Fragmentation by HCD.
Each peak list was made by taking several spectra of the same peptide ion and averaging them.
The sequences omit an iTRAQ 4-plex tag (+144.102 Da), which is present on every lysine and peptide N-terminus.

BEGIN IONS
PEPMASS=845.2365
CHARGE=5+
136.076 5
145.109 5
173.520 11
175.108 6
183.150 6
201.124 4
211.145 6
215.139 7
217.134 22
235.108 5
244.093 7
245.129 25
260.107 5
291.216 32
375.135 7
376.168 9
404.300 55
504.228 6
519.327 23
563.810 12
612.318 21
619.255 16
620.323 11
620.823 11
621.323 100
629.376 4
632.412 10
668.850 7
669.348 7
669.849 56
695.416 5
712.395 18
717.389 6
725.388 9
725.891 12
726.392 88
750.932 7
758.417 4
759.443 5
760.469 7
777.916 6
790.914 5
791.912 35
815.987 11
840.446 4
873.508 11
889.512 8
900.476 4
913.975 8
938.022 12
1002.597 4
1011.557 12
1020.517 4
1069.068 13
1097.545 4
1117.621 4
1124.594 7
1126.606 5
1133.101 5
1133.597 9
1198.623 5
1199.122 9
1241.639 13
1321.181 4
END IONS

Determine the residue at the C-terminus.
Lysine (K)

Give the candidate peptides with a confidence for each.
* HTKIENDDPLMPFMQDFEDIQKDIEQLDIK [0.99]

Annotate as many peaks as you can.
291.22 y1, 404.30 y2, 519.33 y3, 632.41 y4, 760.47 y5, 889.51 y6, 1002.60 y7, 1117.62 y8, 695.42 y9^2+, 759.44 y10^2+, 815.99 y11^2+, 873.51 y12^2+, 938.02 y13^2+, 1069.07 y15^2+, 1133.10 y16^2+, 1198.62 y17^2+, 1126.61 b7, 563.81 b7^2+, 1241.64 b8, 621.32 b8^2+, 669.85 b9^2+, 726.39 b10^2+, 791.91 b11^2+, 840.45 b12^2+, 913.98 b13^2+, 750.93 y10-NH3^2+, 1124.59 y16-NH3^2+, 612.32 b8-H2O^2+, 717.39 b10-H2O^2+, 183.15 int(PL-CO), 211.15 int(PL), 217.13 int(LM-CO), 244.09 int(EN), 245.13 int(LM), 260.11 int(MQ), 375.14 int(MQD), 376.17 int(MPF), 504.23 int(PFMQ), 619.26 int(PFMQD), 629.38 int(KIEN), 145.11 intact tag, 1133.60 y16^2+ iso1, 1199.12 y17^2+ iso1

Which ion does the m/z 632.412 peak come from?
mz=632.412; ion=y4; description=the last 4 residues (LDIK), charge 1+

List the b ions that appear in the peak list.
b7, b8, b9, b10, b11, b12 and b13.

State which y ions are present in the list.
y1, y2, y3, y4, y5, y6, y7, y8, y9, y10, y11, y12, y13, y15, y16 and y17.